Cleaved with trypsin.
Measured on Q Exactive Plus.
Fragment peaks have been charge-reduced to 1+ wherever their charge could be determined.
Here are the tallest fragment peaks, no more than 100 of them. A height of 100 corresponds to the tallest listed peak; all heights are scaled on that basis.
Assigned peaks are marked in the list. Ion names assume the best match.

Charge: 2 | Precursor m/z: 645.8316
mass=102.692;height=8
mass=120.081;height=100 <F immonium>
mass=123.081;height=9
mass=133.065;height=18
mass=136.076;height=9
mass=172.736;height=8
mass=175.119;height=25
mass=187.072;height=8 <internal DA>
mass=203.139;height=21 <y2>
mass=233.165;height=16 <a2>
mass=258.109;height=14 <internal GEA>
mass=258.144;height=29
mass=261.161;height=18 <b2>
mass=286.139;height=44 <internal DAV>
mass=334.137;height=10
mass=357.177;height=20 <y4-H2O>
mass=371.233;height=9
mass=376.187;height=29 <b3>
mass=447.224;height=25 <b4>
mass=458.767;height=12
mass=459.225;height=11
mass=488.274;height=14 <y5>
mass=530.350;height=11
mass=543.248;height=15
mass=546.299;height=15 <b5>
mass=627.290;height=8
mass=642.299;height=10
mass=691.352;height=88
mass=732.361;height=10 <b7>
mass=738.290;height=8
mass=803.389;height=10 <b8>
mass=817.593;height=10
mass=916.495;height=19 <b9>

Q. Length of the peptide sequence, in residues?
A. Length: 13 residues.

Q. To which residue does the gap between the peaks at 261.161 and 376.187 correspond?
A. Measured gap 115.026 versus residue mass 115.027: a match to aspartate (D).

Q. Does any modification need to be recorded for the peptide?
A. No, none.

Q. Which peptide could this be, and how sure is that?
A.
- LFDAVGEALDGIA (0.99)

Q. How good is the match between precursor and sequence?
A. The calculated m/z equals 645.8324; accordingly, the error equals -1.3 ppm.

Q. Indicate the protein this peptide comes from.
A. Aspartate aminotransferase family protein (DY940_01800, A0ABD7K9D5), residues 436 to 448.